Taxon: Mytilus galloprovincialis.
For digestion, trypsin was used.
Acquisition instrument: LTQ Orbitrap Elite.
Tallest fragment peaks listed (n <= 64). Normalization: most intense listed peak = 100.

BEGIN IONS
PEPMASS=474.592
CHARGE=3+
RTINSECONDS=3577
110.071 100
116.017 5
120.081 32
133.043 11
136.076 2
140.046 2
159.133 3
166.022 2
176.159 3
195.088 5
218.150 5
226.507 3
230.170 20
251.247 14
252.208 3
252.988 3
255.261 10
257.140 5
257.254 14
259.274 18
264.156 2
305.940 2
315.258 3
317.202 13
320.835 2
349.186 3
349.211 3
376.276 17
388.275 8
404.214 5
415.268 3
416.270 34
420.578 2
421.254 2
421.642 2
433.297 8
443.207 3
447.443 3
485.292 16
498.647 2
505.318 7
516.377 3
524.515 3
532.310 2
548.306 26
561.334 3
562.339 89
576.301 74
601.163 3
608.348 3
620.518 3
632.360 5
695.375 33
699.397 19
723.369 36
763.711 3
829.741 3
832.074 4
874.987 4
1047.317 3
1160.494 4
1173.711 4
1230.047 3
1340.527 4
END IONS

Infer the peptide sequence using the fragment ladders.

Charge 3+ and m/z 474.592 put the neutral mass of the precursor at 1420.754 Da.

y series read C-terminus first; origin at water plus a proton (19.018):
y1 376.276: +357.258 = K(+229.16)
y2 505.318: +129.042 = E
y3 562.339: +57.021 = G
y4 699.397: +137.058 = H
From the last y ion up to MH+: 722.36 = residues left unassigned

b ions in order from the N-terminus, measured from a proton (1.007):
b1 317.202: +316.195 = S with the terminal +229.16
b2 416.270: +99.068 = V
b3 576.301: +160.031 = C(+57.02)
b4 723.369: +147.068 = F

Calculated mass 1420.754 Da; matched peptide [TMT6plex]-SVC[Carbamidomethyl]FHGEK[TMT6plex].

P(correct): 0.99
Peak annotations: 110.07 (imm. H) | 120.08 (imm. F) | 133.04 (imm. C(cam)) | 195.09 (int. HG) | 230.17 (tag ion) | 317.20 (b1) | 376.28 (y1) | 388.28 (a2) | 416.27 (b2) | 505.32 (y2) | 548.31 (a3) | 562.34 (y3) | 576.30 (b3) | 695.38 (a4) | 699.40 (y4) | 723.37 (b4)